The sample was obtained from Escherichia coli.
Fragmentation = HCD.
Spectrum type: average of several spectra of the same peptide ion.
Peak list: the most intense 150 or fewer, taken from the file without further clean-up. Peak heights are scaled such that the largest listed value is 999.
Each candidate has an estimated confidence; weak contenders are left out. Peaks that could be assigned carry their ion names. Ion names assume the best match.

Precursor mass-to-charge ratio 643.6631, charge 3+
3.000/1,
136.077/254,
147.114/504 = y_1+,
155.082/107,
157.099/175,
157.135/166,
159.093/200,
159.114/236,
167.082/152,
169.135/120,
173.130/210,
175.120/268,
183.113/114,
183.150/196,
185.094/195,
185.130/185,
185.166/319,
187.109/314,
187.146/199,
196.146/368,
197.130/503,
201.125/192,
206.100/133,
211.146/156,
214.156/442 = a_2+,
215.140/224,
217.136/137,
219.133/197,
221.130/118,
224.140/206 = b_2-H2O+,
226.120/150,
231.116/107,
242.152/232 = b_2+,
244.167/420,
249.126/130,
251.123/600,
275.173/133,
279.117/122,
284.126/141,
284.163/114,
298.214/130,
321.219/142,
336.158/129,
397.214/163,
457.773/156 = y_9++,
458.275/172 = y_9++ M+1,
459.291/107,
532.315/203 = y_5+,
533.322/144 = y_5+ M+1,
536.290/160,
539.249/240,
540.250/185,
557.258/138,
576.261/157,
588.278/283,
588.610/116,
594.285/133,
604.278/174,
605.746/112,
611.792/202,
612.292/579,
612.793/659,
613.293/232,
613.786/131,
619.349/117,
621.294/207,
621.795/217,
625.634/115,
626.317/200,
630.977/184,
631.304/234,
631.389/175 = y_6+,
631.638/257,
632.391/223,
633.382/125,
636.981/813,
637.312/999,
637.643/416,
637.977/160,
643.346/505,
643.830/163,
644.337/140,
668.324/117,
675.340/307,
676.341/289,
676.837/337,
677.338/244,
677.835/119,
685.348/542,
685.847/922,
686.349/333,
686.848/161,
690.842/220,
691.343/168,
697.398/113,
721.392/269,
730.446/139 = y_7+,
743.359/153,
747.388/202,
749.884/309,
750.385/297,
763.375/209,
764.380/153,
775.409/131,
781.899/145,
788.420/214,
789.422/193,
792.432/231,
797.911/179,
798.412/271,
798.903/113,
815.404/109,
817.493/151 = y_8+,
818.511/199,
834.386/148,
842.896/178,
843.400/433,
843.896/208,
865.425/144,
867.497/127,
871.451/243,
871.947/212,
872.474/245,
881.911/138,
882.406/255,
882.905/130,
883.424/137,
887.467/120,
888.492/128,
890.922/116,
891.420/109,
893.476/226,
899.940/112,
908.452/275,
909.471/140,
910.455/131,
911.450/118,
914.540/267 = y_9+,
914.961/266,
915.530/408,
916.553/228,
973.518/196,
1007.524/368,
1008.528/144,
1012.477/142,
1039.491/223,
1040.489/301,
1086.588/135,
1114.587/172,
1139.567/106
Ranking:
1. QIVLNC[+28.9902]GEEPSVVANTVK	good
Chemical formula: C81H137N23O29S | Share of listed intensity explained: 8% | Cleavages seen: 7 of 17 | Protein match: Chaperonin GroEL (groEL, P0A6F5)